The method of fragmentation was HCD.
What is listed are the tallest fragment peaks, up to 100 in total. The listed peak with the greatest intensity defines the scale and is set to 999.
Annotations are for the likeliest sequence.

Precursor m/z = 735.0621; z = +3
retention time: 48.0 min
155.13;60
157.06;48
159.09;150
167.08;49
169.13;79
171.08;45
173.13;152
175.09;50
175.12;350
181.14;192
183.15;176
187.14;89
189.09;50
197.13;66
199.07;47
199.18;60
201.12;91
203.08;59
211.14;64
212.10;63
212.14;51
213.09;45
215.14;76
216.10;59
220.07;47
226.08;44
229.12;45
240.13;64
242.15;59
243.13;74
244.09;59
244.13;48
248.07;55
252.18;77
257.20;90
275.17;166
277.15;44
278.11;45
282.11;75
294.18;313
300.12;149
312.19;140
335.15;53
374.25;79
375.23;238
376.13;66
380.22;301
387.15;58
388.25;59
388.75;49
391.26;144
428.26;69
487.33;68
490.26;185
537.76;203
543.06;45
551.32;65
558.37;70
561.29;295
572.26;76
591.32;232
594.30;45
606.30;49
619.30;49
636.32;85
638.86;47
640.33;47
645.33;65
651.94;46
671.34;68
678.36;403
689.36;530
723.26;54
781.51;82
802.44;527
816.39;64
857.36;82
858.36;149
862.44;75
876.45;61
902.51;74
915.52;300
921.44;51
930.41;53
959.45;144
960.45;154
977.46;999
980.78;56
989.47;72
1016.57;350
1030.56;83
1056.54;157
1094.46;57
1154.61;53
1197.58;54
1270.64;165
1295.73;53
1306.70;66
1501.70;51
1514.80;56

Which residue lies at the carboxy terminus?
R (arginine).

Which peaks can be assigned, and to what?
TV-CO internal at 173.13, y1 at 175.12, PL-CO internal at 183.15, LT-CO internal at 187.14, LT-H2O internal at 197.13, TV internal at 201.12, PL internal at 211.14, DP internal at 213.09, LT internal at 215.14, LQ internal at 242.15, LY internal at 277.15, PSD-H2O internal at 282.11, PLT-H2O internal at 294.18, PSD internal at 300.12, PLT internal at 312.19, y3 at 375.23, SPSD internal at 387.15, b4 at 428.26, y4 at 490.26, b10²⁺ at 537.76, y5 at 561.29, b5 at 591.32, b11²⁺ at 594.30, b12-NH3²⁺ at 636.32, y6-H2O at 671.34, b6 at 678.36, y6 at 689.36, y7 at 802.44, b8 at 862.44, y8 at 915.52, b9-H2O at 959.45, b9-NH3 at 960.45, b9 at 977.46, y9 at 1016.57, b12-H2O at 1270.64, b14 at 1514.80

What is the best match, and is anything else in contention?
RSALYSPSDPLTLLQADTVR (confidence 0.99)

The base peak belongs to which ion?
Ion: b9. m/z: 977.46. Corresponds to the first 9 residues (RSALYSPSD), charge 1+.

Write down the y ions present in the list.
y1, y3, y4, y5, y6, y7, y8 and y9.